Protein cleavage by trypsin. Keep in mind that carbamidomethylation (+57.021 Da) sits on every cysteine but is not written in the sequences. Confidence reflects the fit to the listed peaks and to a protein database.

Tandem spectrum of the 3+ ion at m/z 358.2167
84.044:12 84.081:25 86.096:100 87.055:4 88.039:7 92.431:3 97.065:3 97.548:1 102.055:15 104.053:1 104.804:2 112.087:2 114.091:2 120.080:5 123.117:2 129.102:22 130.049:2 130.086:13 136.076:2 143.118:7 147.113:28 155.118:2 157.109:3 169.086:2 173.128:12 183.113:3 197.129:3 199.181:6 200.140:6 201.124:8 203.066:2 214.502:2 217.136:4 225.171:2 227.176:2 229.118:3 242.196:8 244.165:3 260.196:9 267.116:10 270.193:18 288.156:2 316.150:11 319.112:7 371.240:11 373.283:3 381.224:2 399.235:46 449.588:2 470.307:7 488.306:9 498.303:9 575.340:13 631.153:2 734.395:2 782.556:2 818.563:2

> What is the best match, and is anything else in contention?
RLEVSDLIK
Assignment confidence: 0.99
Close rivals: none found

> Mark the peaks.
imm(L/I) = 86.096; b3+ = 399.235; y1+ = 147.113; imm(K-NH3) = 84.081; y1-H2O+ = 129.102; b2+ = 270.193; imm(E) = 102.055; y1-NH3+ = 130.086; y5+ = 575.340; imm(E-H2O) = 84.044; internal-EVS = 316.150; a3+ = 371.240; y2+ = 260.196; b4+ = 498.303; y4+ = 488.306; a2+ = 242.196; internal-EV-CO = 201.124; imm(D) = 88.039; a4+ = 470.307; internal-LI-CO = 199.181; y3+ = 373.283; internal-EV = 229.118; internal-SD = 203.066; internal-LI = 227.176; imm(R-NH3) = 112.087; b3-H2O+ = 381.224

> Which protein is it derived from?
DUF3971 domain-containing protein (EGM89_00605, A0AB74KN91, Helicobacter pylori), residues 80 to 88 (not unique: other genes encoding it, 22).

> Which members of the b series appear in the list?
b2, b3 and b4.